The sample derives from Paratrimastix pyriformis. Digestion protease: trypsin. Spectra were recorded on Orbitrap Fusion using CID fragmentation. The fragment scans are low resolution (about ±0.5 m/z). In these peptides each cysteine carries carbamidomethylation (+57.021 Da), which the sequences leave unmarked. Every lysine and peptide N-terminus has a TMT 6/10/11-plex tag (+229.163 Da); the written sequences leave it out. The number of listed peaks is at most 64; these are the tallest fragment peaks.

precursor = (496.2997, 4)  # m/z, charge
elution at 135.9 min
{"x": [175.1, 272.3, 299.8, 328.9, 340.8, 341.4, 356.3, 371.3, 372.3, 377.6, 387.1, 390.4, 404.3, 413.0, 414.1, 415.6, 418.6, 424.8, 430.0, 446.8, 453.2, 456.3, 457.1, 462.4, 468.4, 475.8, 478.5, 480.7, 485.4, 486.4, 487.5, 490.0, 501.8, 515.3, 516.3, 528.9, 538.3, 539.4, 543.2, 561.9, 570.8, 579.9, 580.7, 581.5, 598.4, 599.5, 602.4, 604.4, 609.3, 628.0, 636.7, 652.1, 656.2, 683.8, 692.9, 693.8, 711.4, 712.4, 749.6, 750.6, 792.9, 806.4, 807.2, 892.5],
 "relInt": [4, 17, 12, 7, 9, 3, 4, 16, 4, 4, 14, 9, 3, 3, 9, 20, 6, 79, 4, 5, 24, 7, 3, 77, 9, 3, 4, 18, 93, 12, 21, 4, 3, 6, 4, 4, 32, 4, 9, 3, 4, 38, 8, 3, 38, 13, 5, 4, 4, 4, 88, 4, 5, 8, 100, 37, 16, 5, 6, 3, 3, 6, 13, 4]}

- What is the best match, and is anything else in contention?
  VVDHVLHELLLNVPR, probability 0.99

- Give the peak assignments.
  175.1: y1, 272.3: y2, 299.8: y5++, 340.8: b4++, 371.3: y3, 372.3: y3 iso1, 387.1: b8+++, 390.4: b5++, 424.8: b9+++, 446.8: b6++, 462.4: b10+++, 468.4: y8-H2O++ or y4-NH3, 480.7: y12+++, 485.4: y4, 486.4: y4 iso1, 538.3: b12+++, 543.2: b3, 579.9: b8++, 598.4: y5, 599.5: y5 iso1, 602.4: y10++, 636.7: b9++, 652.1: y11++, 692.9: b10++, 711.4: y6, 712.4: y6 iso1, 749.6: b11++, 892.5: b6

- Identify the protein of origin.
  Non-specific serine/threonine protein kinase (PAPYR_6851, A0ABQ8UK00), residues 385 to 399.

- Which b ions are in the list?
  b3, b4, b5, b6, b8, b9, b10, b11 and b12.

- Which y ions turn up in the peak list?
  y1, y2, y3, y4, y5, y6, y10, y11 and y12.